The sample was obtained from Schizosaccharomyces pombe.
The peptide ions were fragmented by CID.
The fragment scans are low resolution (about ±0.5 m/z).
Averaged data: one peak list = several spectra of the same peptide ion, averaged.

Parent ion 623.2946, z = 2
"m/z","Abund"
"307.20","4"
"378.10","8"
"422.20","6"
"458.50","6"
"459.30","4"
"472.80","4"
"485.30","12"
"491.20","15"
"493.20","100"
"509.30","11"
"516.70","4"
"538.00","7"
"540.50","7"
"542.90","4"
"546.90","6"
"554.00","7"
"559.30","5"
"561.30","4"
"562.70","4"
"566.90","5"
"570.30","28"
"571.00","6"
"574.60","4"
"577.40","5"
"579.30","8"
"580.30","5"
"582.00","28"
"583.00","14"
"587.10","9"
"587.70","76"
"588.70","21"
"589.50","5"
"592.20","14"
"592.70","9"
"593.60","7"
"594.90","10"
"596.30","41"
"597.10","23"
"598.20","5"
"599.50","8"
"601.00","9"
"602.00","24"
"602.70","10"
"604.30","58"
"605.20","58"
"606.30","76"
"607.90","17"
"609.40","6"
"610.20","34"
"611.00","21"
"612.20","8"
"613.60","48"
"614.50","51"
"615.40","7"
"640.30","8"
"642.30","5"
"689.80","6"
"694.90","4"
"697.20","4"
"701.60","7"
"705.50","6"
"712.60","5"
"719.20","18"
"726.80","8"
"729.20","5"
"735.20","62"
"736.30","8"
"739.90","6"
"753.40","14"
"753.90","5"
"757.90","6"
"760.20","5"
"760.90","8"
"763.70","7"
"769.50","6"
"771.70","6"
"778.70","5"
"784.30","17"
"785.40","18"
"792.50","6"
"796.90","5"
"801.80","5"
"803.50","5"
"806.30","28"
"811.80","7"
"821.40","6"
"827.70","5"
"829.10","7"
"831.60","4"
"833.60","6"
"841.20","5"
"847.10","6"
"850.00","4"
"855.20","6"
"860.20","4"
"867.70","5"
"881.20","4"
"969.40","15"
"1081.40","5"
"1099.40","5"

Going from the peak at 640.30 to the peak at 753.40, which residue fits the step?
Between the peaks lies a gap of 113.10, matching leucine or isoleucine (L/I), for which the residue mass is 113.08.

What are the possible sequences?
1. EFYSLIDAC(cam)K 99%

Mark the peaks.
307.20: y2, 378.10: y3, 422.20: b3-H2O, 485.30: y8 2+, 493.20: y4, 509.30: b4-H2O, 606.30: y5, 614.50: prec-H2O 2+, 640.30: b5, 719.20: y6, 753.40: b6, 806.30: y7, 969.40: y8, 1081.40: b9-H2O